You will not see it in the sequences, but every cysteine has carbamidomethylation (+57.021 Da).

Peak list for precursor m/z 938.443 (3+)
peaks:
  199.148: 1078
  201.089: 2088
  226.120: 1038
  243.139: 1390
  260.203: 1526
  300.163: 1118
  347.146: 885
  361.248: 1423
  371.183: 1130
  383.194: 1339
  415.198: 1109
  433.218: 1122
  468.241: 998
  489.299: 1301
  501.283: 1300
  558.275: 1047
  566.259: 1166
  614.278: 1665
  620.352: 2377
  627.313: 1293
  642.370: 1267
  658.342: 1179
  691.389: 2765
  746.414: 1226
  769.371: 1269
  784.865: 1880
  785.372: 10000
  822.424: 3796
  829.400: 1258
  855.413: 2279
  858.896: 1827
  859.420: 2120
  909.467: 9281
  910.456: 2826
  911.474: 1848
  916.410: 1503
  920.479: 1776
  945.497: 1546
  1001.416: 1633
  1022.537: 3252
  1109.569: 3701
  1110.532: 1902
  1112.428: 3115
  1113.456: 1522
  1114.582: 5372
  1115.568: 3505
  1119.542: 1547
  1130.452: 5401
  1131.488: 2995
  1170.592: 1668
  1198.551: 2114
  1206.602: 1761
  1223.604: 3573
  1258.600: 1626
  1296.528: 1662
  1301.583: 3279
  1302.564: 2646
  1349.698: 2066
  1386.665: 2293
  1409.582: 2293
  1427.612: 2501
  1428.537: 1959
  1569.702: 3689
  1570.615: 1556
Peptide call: EAVDMTCHGEPSLYNSLSMAMQTLK (90%)
Chemical formula: C117H189N31O41S4 | Calculated monoisotopic mass: 2812.2540 Da | Explained intensity: 45% | Bond coverage: 14 of 24 | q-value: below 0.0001 | Observed mass: 2812.307 Da
Annotation:
201.089 → b2
260.203 → y2
300.163 → b3
361.248 → y3
489.299 → y4
620.352 → y5
691.389 → y6
785.372 → y14-NH3++
822.424 → y7
909.467 → y8
1022.537 → y9
1109.569 → y10
1112.428 → b10-H2O
1130.452 → b10
1206.602 → y11-NH3
1223.604 → y11
1296.528 → b12-H2O
1386.665 → y12
1409.582 → b13-H2O
1427.612 → b13

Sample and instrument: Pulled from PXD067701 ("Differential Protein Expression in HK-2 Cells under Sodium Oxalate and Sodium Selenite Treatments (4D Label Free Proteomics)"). The sample was taken from Homo sapiens. Sample conditions: strain: HK-2; material: cells; treatment: sodium oxalate. The sample was digested using trypsin. Acquisition details: instrument Q Exactive, fragmentation HCD.